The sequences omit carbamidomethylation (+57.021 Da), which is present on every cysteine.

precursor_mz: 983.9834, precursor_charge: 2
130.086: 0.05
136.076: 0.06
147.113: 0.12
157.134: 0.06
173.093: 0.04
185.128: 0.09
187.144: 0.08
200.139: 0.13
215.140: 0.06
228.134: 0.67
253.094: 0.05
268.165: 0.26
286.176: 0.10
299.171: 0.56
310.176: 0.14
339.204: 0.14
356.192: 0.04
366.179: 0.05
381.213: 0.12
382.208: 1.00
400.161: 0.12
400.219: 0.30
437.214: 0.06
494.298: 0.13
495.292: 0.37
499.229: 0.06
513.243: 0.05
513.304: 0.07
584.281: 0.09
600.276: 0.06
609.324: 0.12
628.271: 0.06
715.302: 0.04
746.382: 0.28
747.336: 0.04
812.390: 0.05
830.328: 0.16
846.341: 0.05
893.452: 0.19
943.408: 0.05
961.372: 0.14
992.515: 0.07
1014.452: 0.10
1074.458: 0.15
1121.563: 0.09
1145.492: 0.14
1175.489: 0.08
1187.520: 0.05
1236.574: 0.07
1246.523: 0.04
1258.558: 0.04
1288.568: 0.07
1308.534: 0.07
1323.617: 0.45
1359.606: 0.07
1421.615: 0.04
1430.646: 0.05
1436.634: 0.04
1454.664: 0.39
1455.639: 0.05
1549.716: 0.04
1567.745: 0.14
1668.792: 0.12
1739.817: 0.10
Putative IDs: {"[Carbamyl]-AIATLMSDEVFHDIAYK": "confident"}
PTMs: carbamylation on the N-terminus
Error: +0.8 ppm
Intensity explained: 77%
Precursor neutral mass: 1965.952 Da
Order taken from the database: A1-I2, S7-D8
Peaks accounted for:
m/z 382.208: b4-H2O
m/z 228.134: b2
m/z 299.171: b3
m/z 1323.617: y11
m/z 1454.664: y12
m/z 495.292: b5-H2O
m/z 400.219: b4
m/z 746.382: y6
m/z 268.165: internal IAT-H2O
m/z 893.452: y7
m/z 1567.745: y13
m/z 310.176: y2
m/z 200.139: a2
m/z 494.298: y4
m/z 400.161: internal FHD
m/z 381.213: y3
m/z 609.324: y5
m/z 1668.792: y14
m/z 147.113: y1
m/z 286.176: internal IAT
m/z 1739.817: y15
m/z 185.128: internal IA
m/z 1121.563: y9
m/z 187.144: internal TL-CO
m/z 513.304: b5
m/z 992.515: y8
m/z 437.214: internal HDIA
m/z 215.140: internal TL
m/z 136.076: immonium Y
m/z 499.229: internal VFHD
m/z 157.134: internal IA-CO
m/z 366.179: internal HDI
m/z 253.094: internal HD
m/z 513.243: internal EVFH
m/z 130.086: y1-NH3
m/z 173.093: internal AT

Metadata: The sample was taken from Homo sapiens. Sample details: clinical group: histologically normal; time: adult; material: spinal cord; extract: basic reversed-phase peptide fractionation; method: basic reversed-phase fractionation, LTQ Orbitrap Elite; fraction: 20. Proteins were subjected to digestion with trypsin. The data were collected using HCD fragmentation.